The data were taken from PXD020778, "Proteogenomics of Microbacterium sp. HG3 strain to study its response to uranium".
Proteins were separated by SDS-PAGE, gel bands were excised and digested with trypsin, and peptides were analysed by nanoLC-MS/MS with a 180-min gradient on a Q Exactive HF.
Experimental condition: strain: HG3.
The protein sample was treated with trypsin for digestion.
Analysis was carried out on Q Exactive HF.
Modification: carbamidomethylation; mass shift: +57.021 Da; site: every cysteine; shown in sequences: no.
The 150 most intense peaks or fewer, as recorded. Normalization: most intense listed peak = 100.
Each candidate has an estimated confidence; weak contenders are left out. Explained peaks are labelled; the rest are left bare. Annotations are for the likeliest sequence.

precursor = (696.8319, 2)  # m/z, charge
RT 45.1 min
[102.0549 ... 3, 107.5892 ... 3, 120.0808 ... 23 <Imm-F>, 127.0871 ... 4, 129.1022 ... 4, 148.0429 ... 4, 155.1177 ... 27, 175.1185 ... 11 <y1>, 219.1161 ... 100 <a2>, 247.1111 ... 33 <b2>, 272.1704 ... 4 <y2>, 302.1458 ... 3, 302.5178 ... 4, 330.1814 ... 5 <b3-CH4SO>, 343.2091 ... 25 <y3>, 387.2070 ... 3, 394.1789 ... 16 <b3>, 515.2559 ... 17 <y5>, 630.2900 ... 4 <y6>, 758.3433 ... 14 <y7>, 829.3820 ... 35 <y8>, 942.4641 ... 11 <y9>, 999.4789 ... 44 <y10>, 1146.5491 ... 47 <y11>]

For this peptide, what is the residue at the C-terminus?
R, that is, arginine.

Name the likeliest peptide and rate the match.
M(ox)VFGLAQDGDAPR, high, 99%

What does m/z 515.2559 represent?
m/z 515.2559, ion y5, the last 5 residues (GDAPR), charge 1+.

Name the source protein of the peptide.
D-serine/D-alanine/glycine transporter (cycA, A0AAD3X2A1, Microbacterium maritypicum), residues 325 to 337 (other genes whose proteins hold it: 1).

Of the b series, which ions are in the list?
b2 and b3.

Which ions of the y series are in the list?
y1, y2, y3, y5, y6, y7, y8, y9, y10 and y11.